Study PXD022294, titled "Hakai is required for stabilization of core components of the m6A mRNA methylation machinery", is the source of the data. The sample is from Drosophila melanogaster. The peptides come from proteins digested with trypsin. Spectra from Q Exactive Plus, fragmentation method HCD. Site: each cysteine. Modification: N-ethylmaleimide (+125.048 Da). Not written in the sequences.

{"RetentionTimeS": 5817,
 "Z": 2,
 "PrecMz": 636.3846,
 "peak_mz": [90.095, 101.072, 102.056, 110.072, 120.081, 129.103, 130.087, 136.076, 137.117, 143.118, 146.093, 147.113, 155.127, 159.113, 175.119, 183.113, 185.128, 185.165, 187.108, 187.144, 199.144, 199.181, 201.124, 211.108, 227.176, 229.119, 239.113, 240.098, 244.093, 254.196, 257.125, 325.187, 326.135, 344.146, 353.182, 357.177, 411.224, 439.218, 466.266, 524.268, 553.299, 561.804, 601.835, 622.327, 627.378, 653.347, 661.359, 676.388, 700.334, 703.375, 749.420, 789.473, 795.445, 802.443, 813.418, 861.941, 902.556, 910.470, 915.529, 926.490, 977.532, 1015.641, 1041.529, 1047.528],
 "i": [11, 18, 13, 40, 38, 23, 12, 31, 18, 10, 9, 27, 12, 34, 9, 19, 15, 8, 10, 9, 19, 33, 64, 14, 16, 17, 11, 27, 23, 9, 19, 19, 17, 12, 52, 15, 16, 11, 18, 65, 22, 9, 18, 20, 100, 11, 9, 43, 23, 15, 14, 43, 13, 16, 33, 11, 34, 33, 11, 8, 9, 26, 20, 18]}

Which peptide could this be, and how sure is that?
QQILLSTQ(+0.98)LVK - fairly confident

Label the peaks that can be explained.
627.378 is p-H2O++, 353.182 is b3-NH3, 789.473 is y7, 676.388 is y6, 902.556 is y8, 147.113 is y1, 240.098 is b2-NH3, 1015.641 is y9, 129.103 is y1-H2O, 257.125 is b2, 101.072 is a1, 466.266 is b4-NH3, 130.087 is y1-NH3, 239.113 is b2-H2O

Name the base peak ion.
m/z 627.378 corresponds to p-H2O++, i.e. the whole peptide after loss of water.

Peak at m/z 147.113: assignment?
m/z 147.113 is assigned as y1, that is, the last residue (K), charge 1+.